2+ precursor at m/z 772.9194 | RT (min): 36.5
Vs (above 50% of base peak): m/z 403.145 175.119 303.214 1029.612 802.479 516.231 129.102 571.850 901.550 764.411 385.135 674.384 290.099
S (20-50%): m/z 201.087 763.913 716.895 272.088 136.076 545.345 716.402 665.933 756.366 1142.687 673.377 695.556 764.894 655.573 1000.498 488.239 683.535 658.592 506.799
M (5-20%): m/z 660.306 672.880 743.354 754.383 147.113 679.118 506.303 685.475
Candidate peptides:
1. (ac)-ASSDIQVKELEKR [99%]
PTMs: acetylation on the N-terminus; Chemical formula: C65H113N19O24; Precursor mass error: +2.4 ppm
Explained peaks:
175.119 → y1
201.087 → b2
272.088 → int(SSD-H2O)
290.099 → int(SSD)
303.214 → y2
385.135 → b4-H2O
403.145 → b4
488.239 → a5
506.303 → y8-H2O++
506.799 → y8-NH3++
516.231 → b5
545.345 → y4
571.850 → y9++
672.880 → y11++
673.377 → y11++ isotope
674.384 → y5
716.402 → y12++
743.354 → b7
763.913 → prec-H2O++
764.411 → prec-NH3++
802.479 → y6
901.550 → y7
1000.498 → b9
1029.612 → y8
1142.687 → y9

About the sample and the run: Species listed for the study: Homo sapiens and Mus musculus. The sample: strain: hiPSC-derived induced neurons; material: induced neurons; time: 3 weeks; extract: postsynaptic density fraction. The protein sample was treated with trypsin for digestion. Instrument: Q Exactive (fragmentation by HCD).